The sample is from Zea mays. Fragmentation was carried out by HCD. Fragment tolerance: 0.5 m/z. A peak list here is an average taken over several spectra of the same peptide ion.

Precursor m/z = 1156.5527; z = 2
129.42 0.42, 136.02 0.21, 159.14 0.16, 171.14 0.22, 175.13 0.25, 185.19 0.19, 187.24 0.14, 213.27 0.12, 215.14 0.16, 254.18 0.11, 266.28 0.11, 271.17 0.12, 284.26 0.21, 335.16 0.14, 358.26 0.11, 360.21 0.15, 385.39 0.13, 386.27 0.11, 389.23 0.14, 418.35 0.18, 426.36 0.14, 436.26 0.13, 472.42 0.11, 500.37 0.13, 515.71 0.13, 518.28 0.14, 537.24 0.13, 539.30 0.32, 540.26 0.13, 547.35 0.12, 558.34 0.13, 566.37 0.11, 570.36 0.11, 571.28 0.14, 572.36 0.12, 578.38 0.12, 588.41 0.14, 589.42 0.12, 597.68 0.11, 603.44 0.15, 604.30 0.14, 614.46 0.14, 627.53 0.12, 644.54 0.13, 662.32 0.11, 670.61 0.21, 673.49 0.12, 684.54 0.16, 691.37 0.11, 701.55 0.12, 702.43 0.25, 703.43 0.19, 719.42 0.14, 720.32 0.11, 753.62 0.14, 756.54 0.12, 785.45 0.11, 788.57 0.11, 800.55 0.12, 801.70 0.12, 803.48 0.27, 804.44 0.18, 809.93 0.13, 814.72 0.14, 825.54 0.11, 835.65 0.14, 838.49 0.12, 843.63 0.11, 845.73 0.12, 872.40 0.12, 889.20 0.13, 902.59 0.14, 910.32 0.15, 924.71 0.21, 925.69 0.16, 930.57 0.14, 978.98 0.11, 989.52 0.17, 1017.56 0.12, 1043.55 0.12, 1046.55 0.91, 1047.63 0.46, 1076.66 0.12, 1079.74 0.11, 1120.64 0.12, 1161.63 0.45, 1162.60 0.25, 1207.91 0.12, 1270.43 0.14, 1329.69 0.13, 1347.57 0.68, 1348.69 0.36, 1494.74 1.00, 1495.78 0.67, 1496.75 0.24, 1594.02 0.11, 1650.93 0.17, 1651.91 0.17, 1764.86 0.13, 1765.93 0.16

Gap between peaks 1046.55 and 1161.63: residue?
The gap comes to 115.08. The residue that fits is aspartate (D), residue mass 115.03.

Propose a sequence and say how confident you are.
* VALTYNGVFWDGSVTYGGYSR (secure, 99%)

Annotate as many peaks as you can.
m/z 175.13: y1
m/z 539.30: y5
m/z 803.48: y7
m/z 902.59: y8
m/z 989.52: y9
m/z 1046.55: y10
m/z 1161.63: y11
m/z 1347.57: y12
m/z 1494.74: y13
m/z 1650.93: y15
m/z 1764.86: y16
m/z 171.14: b2
m/z 284.26: b3
m/z 385.39: b4
m/z 662.32: b6
m/z 719.42: b7
m/z 785.45: y7-H2O
m/z 1329.69: y12-H2O
m/z 266.28: b3-H2O
m/z 800.55: b8-H2O
m/z 691.37: a7
m/z 702.43: b7-NH3 or y6
m/z 136.02: Imm-Y
m/z 159.14: Imm-W
m/z 540.26: y5 isotope
m/z 804.44: y7 isotope
m/z 1047.63: y10 isotope
m/z 1162.60: y11 isotope
m/z 1348.69: y12 isotope
m/z 1495.78: y13 isotope
m/z 1651.91: y15 isotope
m/z 1765.93: y16 isotope

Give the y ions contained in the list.
y1, y5, y7, y8, y9, y10, y11, y12, y13, y15 and y16.

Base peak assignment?
The signal at m/z 1494.74 corresponds to y13, namely the last 13 residues (FWDGSVTYGGYSR), charge 1+.